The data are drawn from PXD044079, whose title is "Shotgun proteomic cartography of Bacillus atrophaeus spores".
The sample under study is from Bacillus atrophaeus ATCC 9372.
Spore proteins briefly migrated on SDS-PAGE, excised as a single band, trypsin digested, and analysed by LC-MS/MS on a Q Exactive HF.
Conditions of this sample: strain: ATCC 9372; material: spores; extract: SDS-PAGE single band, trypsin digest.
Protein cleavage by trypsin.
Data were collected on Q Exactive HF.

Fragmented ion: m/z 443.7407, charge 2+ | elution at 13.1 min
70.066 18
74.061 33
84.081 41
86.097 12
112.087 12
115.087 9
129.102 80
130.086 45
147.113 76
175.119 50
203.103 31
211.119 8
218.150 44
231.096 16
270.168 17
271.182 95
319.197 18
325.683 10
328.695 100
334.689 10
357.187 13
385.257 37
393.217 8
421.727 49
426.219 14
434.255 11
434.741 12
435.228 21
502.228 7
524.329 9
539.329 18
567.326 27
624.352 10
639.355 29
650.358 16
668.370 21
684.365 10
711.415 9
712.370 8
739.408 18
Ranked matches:
1. TEDRPLR: 95%
PTMs: none
Elemental formula: C36H63N13O13
Monoisotopic mass: 885.4668 Da
Error: +0.0 ppm
Bonds covered: 5 of 6
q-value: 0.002
Protein's organism: Bacillus atrophaeus
Neutral mass: 885.467 Da
Labelled peaks:
175.119	y1 +R
385.257	y3 +PL
271.182	y4^2 +R
328.695	y5^2 +D
393.217	y6^2 +E
231.096	b2 +TE
502.228	b4 +DR
712.370	b6 +PL
524.329	y4-17
639.355	y5-17
74.061	a1
203.103	a2
684.365	a6
434.741	precursor-18^2
435.228	precursor-17^2
70.066	immonium P
86.097	immonium L/I
112.087	immonium R-17
Further peaks fit a co-eluting peptide: AREPITAK, 2+, precursor 443.26. Ions: y1 147.113, y2 218.150, y3 319.197, b3 357.187, b5 567.326, b6 668.370, b7 739.408